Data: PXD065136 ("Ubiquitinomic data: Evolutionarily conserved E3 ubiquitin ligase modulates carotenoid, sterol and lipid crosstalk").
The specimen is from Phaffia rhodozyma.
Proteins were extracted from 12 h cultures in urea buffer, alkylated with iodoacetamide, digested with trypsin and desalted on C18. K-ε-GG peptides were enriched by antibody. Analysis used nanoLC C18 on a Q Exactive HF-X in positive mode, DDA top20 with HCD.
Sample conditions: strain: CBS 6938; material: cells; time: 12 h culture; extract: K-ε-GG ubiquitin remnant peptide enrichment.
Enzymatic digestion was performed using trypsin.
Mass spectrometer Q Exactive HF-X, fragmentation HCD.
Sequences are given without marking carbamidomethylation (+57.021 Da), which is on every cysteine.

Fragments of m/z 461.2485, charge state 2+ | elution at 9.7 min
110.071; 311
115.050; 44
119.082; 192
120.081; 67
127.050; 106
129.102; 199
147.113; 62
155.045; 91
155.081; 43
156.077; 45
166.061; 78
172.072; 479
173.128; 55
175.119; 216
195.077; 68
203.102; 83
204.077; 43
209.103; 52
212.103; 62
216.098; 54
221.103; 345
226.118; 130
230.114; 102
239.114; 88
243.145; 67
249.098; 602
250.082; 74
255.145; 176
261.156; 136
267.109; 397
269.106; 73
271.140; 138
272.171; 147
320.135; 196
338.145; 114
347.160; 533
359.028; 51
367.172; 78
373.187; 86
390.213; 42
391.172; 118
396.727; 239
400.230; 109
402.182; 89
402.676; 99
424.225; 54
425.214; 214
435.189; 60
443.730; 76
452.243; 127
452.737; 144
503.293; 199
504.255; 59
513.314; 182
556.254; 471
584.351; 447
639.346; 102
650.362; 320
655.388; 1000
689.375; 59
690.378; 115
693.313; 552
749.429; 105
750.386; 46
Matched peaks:
175.12	y1 +R
272.17	y2 +P
400.23	y3 +Q
513.31	y4 +L
584.35	y5 +A
655.39	y6 +A
396.73	y7²⁺ +H
267.11	b2 +EH
338.15	b3 +A
255.15	y2-NH3
249.10	b2-H2O
320.14	b3-H2O
391.17	b4-H2O
504.26	b5-H2O
239.11	a2
452.24	parent-H2O²⁺
452.74	parent-NH3²⁺
209.10	internal HA
226.12	internal QP
110.07	immonium H
Leading candidate: EHAALQPR
Assignment confidence: 99%
Protein: Aconitate hydratase, mitochondrial (A0A0F7STB4); Location: 675-682; Neutral mass: 920.482 Da; Order not shown by the fragments: none
Another precursor seems to contribute: TQHMSYR (2+), giving b2 230.11, b3 367.17, y3 425.21, y4 556.25, y5 693.31